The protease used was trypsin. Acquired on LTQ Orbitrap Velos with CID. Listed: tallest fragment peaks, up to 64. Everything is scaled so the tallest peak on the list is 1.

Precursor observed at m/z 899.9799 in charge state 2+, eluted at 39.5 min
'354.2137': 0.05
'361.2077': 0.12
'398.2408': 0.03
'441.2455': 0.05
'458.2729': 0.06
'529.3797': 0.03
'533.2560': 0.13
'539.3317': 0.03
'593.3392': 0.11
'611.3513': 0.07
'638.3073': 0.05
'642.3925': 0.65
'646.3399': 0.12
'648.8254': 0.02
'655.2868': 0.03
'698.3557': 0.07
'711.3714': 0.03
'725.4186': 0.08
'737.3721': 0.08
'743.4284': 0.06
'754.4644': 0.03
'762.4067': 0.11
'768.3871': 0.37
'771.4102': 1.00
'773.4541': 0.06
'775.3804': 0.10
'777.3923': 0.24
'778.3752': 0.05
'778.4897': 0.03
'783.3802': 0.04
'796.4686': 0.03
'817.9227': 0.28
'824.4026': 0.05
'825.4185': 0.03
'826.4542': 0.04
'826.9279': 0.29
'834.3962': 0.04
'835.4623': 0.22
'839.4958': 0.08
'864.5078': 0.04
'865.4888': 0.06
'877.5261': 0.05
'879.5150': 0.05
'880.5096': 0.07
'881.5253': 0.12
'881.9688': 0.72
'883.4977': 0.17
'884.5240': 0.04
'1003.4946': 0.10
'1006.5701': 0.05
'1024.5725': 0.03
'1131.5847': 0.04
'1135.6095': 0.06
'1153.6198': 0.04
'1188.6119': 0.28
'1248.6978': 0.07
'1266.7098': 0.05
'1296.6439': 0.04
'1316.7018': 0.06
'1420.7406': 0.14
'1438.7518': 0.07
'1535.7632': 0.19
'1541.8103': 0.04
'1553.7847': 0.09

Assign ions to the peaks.
- 354.2137: int KPQ
- 361.2077: y3
- 533.2560: y5
- 539.3317: int PQKGK
- 593.3392: b5-H2O
- 611.3513: b5
- 646.3399: y6
- 711.3714: b13-NH3++
- 762.4067: y14-H2O++
- 768.3871: b14-H2O++
- 771.4102: y14++
- 775.3804: y7
- 777.3923: b14++
- 796.4686: b7
- 817.9227: b15-H2O++
- 826.4542: y15-H2O++
- 826.9279: b15++
- 835.4623: y15++
- 877.5261: b8-H2O
- 1003.4946: y9
- 1006.5701: b9-H2O
- 1024.5725: b9
- 1131.5847: y10
- 1135.6095: b10-H2O
- 1153.6198: b10
- 1188.6119: y11
- 1248.6978: b11-H2O
- 1266.7098: b11
- 1316.7018: y12
- 1420.7406: b13-H2O
- 1438.7518: b13
- 1535.7632: b14-H2O
- 1541.8103: y14
- 1553.7847: b14

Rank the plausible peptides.
EKPQKGKVEEIGDDVK
Confidence: high, 99%

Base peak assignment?
m/z 771.4102: y14++, the last 14 residues (PQKGKVEEIGDDVK), charge 2+.

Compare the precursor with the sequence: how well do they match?
Against the calculated m/z of 899.9809, the error is -1.1 ppm.

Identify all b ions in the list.
b5, b7, b9, b10, b11, b13, b14 and b15.